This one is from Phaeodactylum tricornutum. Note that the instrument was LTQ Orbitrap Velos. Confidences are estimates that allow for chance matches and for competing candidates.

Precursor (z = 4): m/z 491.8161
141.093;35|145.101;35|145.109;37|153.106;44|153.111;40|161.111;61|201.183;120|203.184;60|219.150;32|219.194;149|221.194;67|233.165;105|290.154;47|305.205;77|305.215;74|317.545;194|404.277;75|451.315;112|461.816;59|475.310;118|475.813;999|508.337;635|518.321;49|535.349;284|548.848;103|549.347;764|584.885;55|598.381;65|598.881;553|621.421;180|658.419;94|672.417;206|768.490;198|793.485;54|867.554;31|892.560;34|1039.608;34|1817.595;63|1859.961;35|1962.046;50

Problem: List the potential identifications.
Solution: {"[+304.2054]-VNK[+304.2054]FVFIGK[+304.2054]": "99%"}

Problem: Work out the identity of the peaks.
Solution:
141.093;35 none|145.101;35 none|145.109;37 none|153.106;44 none|153.111;40 none|161.111;61 none|201.183;120 none|203.184;60 none|219.150;32 none|219.194;149 none|221.194;67 none|233.165;105 none|290.154;47 none|305.205;77 none|305.215;74 tag ion|317.545;194 none|404.277;75 b1|451.315;112 y1|461.816;59 none|475.310;118 none|475.813;999 b3^2|508.337;635 y2|518.321;49 b2|535.349;284 none|548.848;103 none|549.347;764 b4^2|584.885;55 none|598.381;65 none|598.881;553 b5^2|621.421;180 y3|658.419;94 none|672.417;206 b6^2|768.490;198 y4|793.485;54 NK[+304.2054]FV internal|867.554;31 y5|892.560;34 none|1039.608;34 none|1817.595;63 none|1859.961;35 none|1962.046;50 none

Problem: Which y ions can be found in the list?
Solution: y1, y2, y3, y4 and y5.